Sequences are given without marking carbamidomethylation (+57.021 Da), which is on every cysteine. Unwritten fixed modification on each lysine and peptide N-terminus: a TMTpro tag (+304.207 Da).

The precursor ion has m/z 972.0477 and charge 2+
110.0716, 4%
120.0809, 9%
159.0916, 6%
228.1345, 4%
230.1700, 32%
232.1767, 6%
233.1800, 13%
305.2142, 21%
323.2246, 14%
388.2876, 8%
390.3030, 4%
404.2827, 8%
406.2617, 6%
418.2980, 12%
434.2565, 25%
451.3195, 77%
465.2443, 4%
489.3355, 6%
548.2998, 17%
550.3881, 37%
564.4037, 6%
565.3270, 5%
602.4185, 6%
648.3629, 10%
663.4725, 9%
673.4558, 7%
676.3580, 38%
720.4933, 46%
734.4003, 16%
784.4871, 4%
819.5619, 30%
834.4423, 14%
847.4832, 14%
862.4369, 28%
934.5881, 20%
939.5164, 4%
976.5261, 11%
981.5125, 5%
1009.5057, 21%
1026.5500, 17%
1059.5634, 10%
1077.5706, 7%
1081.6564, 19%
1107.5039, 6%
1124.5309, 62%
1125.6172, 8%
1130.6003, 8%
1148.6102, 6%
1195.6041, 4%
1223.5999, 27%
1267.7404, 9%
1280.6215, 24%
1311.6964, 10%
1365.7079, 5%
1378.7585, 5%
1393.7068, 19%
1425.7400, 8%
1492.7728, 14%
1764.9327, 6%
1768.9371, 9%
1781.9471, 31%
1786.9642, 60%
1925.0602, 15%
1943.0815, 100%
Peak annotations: 451.3195 [y1 +K], 550.3881 [y2 +V], 663.4725 [y3 +I], 720.4933 [y4 +G], 819.5619 [y5 +V], 934.5881 [y6 +D], 1081.6564 [y7 +F], 1267.7404 [y8 +W], 434.2565 [b1 +E], 548.2998 [b2 +N], 676.3580 [b3 +Q], 862.4369 [b4 +W], 1009.5057 [b5 +F], 1124.5309 [b6 +D], 1223.5999 [b7 +V], 1280.6215 [b8 +G], 1393.7068 [b9 +I], 1492.7728 [b10 +V], 1378.7585 [y9-NH3], 1107.5039 [b6-NH3], 406.2617 [a1], 648.3629 [a3], 834.4423 [a4], 981.5125 [a5], 1195.6041 [a7], 1365.7079 [a9], 1943.0815 [p], 120.0809 [F immonium], 159.0916 [W immonium], 305.2142 [intact tag]
Ranked matches:
#1 ENQWFDVGIVK 0.99
PTMs: only the fixed ones | Elemental formula: C78[13C]14H141N17[15N]4O24 | Precursor error: -0.0 ppm | Matched intensity: 65% | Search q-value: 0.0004 | Protein: Host cell factor 1 (HCFC1, A0A9F2KUU1) | Organism: Python bivittatus | Order not shown by the fragments: none

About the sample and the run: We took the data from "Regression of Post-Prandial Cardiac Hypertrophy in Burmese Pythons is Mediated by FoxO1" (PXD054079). The sample material stems from Python bivittatus. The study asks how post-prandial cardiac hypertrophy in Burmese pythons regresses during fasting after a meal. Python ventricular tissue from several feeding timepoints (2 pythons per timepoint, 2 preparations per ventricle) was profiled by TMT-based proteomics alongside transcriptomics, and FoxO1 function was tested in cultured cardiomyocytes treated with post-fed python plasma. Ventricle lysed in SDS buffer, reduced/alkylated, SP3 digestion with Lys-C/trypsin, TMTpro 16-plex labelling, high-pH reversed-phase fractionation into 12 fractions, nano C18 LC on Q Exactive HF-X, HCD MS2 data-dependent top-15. Recorded for this sample: material: heart ventricle tissue; mixed: pooled feeding timepoints (TMT multiplex). The protein sample was treated with trypsin for digestion. Run on Q Exactive HF-X. These are deconvoluted peaks, so an ion of higher charge, the precursor included, can appear at its 1+ m/z.